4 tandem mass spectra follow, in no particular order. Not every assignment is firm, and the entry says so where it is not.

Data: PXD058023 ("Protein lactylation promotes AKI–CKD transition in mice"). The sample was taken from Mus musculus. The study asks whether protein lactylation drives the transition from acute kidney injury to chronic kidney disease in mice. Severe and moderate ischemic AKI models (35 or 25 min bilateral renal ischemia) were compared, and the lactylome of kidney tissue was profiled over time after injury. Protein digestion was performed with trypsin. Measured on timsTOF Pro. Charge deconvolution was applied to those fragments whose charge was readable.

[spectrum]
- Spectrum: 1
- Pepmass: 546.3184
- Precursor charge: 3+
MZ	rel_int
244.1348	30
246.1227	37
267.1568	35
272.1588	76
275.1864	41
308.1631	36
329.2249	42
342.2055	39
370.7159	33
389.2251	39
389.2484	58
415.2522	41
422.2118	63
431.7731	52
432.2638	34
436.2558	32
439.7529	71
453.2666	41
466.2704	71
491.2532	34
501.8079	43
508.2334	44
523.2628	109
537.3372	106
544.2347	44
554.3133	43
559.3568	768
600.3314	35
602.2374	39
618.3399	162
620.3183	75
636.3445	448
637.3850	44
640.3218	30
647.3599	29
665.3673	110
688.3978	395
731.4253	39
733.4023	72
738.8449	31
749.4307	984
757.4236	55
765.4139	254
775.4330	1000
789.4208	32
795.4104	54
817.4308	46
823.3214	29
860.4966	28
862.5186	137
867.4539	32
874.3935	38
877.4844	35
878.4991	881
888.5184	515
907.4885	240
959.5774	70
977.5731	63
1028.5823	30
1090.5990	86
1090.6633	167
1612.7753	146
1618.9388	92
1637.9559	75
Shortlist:
* VHNATLILSEGLK(hib)R (confidence 0.90)
Modified residues: hydroxyisobutyrylation on K13
Source protein: Glycine dehydrogenase (decarboxylating), mitochondrial (Gldc, Q91W43)
Residues the ladder does not order: V1-A4, G11-L12, K13-R14
Explained peaks:
y2	389.25
b4	422.21
y7-17^2	436.26
b9-18^2	466.27
b5	523.26
y4	559.36
b6-18	618.34
b6	636.34
y5	688.40
b7-18	731.43
b7	749.43
y6-18	757.42
y6	775.43
b8	862.52
y7	888.52

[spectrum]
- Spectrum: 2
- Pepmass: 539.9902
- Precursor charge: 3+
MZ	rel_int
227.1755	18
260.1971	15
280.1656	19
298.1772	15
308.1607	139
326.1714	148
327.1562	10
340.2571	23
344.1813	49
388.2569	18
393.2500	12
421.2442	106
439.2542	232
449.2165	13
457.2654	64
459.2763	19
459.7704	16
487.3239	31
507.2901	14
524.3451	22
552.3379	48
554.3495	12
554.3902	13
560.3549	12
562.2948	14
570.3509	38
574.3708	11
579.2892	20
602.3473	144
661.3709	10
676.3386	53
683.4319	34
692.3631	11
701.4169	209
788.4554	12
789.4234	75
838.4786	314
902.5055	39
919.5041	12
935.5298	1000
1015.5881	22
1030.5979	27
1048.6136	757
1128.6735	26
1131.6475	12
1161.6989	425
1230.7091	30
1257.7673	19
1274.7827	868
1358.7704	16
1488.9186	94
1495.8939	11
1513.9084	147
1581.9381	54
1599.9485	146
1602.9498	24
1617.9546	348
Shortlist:
* EK(hib)LILPHVDVQLK (confidence 0.90)
Modified residues: hydroxyisobutyrylation on K2
Source protein: Isocitrate dehydrogenase [NADP], mitochondrial (Idh2, P54071)
Residues the ladder does not order: L12-K13
Explained peaks:
int LI	227.18
y2	260.20
b2-18	326.17
b2-17	327.16
int LIL	340.26
b2	344.18
y3	388.26
b3-18	439.25
int PHVD	449.22
b3	457.27
b7^2	459.28
y4	487.32
b4-18	552.34
int K(hib)LIL	554.39
b4	570.35
y5	602.35
int PHVDVQ	676.34
b5	683.43
y6	701.42
y7	838.48
y8	935.53
y9-18	1030.60
y9	1048.61
b9	1131.65
y10	1161.70
b10	1230.71
y11-17	1257.77
y11	1274.78
b11	1358.77
y12	1488.92
precursor	1617.95

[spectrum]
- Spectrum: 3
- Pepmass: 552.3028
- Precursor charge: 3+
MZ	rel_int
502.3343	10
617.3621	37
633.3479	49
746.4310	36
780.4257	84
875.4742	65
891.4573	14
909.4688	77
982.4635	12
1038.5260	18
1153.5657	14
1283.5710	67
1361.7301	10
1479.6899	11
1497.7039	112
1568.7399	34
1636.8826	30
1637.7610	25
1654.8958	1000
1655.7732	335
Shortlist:
* HRPELIEYDK(hib)LR (confidence 0.85)
Modified residues: hydroxyisobutyrylation on K10
Source protein: Alpha-actinin-4 (Actn4, P57780)
Residues the ladder does not order: H1-R2, P3-L5, K10-R12
Explained peaks:
y3	502.33
y4	617.36
b5	633.35
b6	746.43
y5	780.43
b7	875.47
y6-18	891.46
y6	909.47
b9	1153.57
y10	1361.73
precursor	1654.90

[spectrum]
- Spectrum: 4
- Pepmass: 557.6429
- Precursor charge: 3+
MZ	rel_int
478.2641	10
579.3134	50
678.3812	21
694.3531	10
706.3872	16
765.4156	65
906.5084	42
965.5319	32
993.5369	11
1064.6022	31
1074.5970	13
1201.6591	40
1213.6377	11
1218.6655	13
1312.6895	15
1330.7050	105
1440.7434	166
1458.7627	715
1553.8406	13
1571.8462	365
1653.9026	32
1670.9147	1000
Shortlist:
* VLQEHVK(lac)SVTAPYK (confidence 0.75)
Explained peaks:
y4	478.26
y5	579.31
y6	678.38
b6	706.39
y7	765.42
b7	906.51
y8	965.53
b8	993.54
y9	1064.60
b9-18	1074.60
y10	1201.66
y11-18	1312.69
y11	1330.71
y12-18	1440.74
y12	1458.76
y13-18	1553.84
y13	1571.85
precursor	1670.91